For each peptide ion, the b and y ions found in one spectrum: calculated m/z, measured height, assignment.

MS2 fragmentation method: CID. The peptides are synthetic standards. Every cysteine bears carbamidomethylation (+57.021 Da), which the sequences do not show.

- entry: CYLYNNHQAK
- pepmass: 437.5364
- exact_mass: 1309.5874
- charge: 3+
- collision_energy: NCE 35
mass=147.113, height=3 = y1+
mass=218.150, height=1 = y2+
mass=242.137, height=2 = y4++
mass=299.159, height=1 = y5++
mass=324.101, height=11 = b2+
mass=346.208, height=6 = y3+
mass=356.180, height=5 = y6++
mass=437.712, height=1 = y7++
mass=483.200, height=4 = b7++
mass=483.267, height=4 = y4+
mass=494.254, height=100 = y8++
mass=547.230, height=3 = b8++
mass=575.786, height=17 = y9++
mass=582.748, height=5 = b9++
mass=597.310, height=5 = y5+
mass=600.249, height=3 = b4+
mass=711.353, height=2 = y6+
mass=714.292, height=1 = b5+
mass=874.417, height=1 = y7+

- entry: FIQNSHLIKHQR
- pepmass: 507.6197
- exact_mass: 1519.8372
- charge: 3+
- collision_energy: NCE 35
mass=152.092, height=1 = y2++
mass=175.119, height=1 = y1+
mass=220.622, height=2 = y3++
mass=261.160, height=15 = b2+
mass=284.669, height=1 = y4++
mass=303.178, height=2 = y2+
mass=341.211, height=1 = y5++
mass=364.180, height=1 = b6++
mass=389.218, height=4 = b3+
mass=397.753, height=3 = y6++
mass=440.236, height=8 = y3+
mass=466.283, height=4 = y7++
mass=477.264, height=2 = b8++
mass=503.261, height=1 = b4+
mass=541.311, height=1 = b9++
mass=566.820, height=35 = y9++
mass=568.331, height=8 = y4+
mass=590.293, height=1 = b5+
mass=630.850, height=100 = y10++
mass=673.870, height=2 = b11++
mass=681.415, height=2 = y5+
mass=687.392, height=14 = y11++
mass=727.352, height=1 = b6+
mass=794.500, height=2 = y6+
mass=840.436, height=2 = b7+
mass=931.558, height=1 = y7+
mass=953.520, height=2 = b8+
mass=1018.590, height=1 = y8+
mass=1081.615, height=1 = b9+

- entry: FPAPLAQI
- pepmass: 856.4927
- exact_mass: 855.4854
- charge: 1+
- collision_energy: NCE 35
mass=245.128, height=1 = b2+
mass=260.160, height=2 = y2+
mass=316.166, height=2 = b3+
mass=331.198, height=4 = y3+
mass=413.218, height=1 = b4+
mass=444.282, height=2 = y4+
mass=526.302, height=13 = b5+
mass=541.334, height=100 = y5+
mass=597.340, height=40 = b6+
mass=612.372, height=20 = y6+
mass=709.424, height=8 = y7+
mass=725.398, height=49 = b7+

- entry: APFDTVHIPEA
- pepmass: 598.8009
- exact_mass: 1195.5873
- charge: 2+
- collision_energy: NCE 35
mass=169.097, height=1 = b2+
mass=219.098, height=1 = y2+
mass=316.150, height=69 = y3+
mass=316.166, height=69 = b3+
mass=383.708, height=1 = y7++
mass=384.687, height=1 = b7++
mass=429.234, height=10 = y4+
mass=431.193, height=6 = b4+
mass=441.222, height=2 = y8++
mass=441.229, height=2 = b8++
mass=489.756, height=7 = b9++
mass=514.756, height=8 = y9++
mass=532.240, height=3 = b5+
mass=554.277, height=48 = b10++
mass=563.282, height=44 = y10++
mass=566.293, height=9 = y5+
mass=631.309, height=4 = b6+
mass=665.362, height=4 = y6+
mass=766.409, height=7 = y7+
mass=768.367, height=13 = b7+
mass=881.436, height=100 = y8+
mass=881.452, height=100 = b8+
mass=978.504, height=1 = b9+
mass=1028.505, height=13 = y9+
mass=1107.547, height=1 = b10+
mass=1125.557, height=1 = y10+

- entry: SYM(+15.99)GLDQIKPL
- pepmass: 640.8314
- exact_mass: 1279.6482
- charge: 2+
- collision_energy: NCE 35
mass=229.155, height=82 = y2+
mass=251.103, height=2 = b2+
mass=357.213, height=36 = y6++
mass=357.250, height=36 = y3+
mass=398.138, height=3 = b3+
mass=442.266, height=1 = y8++
mass=455.159, height=2 = b4+
mass=470.334, height=6 = y4+
mass=515.784, height=21 = y9++
mass=568.244, height=9 = b5+
mass=575.284, height=7 = b10++
mass=597.315, height=2 = y10++
mass=598.392, height=8 = y5+
mass=683.271, height=7 = b6+
mass=713.419, height=16 = y6+
mass=811.329, height=7 = b7+
mass=826.503, height=2 = y7+
mass=883.525, height=15 = y8+
mass=924.413, height=70 = b8+
mass=1030.560, height=6 = y9+
mass=1052.508, height=100 = b9+
mass=1149.561, height=1 = b10+
mass=1193.623, height=1 = y10+